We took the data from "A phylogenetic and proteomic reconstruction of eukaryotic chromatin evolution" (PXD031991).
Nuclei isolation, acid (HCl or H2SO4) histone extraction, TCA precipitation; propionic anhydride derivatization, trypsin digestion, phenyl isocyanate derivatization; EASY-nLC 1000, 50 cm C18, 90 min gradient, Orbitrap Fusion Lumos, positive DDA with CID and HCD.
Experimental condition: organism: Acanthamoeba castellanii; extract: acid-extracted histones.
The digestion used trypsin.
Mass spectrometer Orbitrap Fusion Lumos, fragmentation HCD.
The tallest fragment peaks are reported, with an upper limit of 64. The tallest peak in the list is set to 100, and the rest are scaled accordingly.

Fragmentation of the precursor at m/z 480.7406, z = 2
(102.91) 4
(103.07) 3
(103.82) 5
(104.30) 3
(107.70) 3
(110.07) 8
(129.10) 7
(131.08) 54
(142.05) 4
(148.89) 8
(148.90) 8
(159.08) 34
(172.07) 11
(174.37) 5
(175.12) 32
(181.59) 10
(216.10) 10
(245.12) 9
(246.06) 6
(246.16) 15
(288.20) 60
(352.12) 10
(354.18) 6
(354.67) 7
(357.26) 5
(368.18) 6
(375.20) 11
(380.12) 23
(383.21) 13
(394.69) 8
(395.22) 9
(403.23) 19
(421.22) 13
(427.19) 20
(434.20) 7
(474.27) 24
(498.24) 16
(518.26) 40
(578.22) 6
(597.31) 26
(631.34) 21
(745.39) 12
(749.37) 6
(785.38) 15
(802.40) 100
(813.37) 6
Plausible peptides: {"SAGNLDDLR": 0.99}
Theoretical neutral mass: 959.4672 Da; Matched intensity: 56%; Cleavages seen: 7 of 8; Protein: Uncharacterized protein (NVIE_0699, A0A060HMX2); Protein positions: 140-148; Neutral mass: 959.467 Da
Matched peaks: 802.40 y7; 288.20 y2; 131.08 a2; 518.26 y4; 159.08 b2; 175.12 y1; 631.34 y5; 403.23 y3; 785.38 y7-NH3; 745.39 y6; 172.07 internal-GN; 216.10 b3